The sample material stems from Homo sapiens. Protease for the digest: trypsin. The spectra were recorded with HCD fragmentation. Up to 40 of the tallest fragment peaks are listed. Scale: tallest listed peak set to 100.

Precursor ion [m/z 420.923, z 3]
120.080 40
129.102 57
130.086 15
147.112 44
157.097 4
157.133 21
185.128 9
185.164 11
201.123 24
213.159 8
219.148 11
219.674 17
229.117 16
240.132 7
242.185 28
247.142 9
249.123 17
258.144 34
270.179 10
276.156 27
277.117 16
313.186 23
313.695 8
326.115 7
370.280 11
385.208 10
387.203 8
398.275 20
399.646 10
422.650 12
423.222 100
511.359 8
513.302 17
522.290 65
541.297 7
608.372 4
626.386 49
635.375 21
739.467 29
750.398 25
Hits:
- LKGVIDLVFEK - firm
PTMs: none
Explained intensity: 84%
Cleavages seen: 8 of 10
Neutral mass: 1259.747 Da
Matched peaks: 120.080 immonium F, 129.102 y1-H2O, 130.086 y1-NH3, 147.112 y1, 157.097 internal-GV, 185.164 internal-VI-CO, 201.123 internal-ID-CO, 213.159 internal-VI, 219.148 internal-VF-CO, 229.117 internal-ID, 242.185 b2, 247.142 internal-VF, 249.123 internal-FE-CO, 258.144 y2-H2O, 270.179 internal-GVI, 276.156 y2, 277.117 internal-FE, 313.695 b6++, 370.280 a4, 385.208 internal-GVID, 398.275 b4, 423.222 y3, 511.359 b5, 522.290 y4, 608.372 b6-H2O, 626.386 b6, 635.375 y5, 739.467 b7, 750.398 y6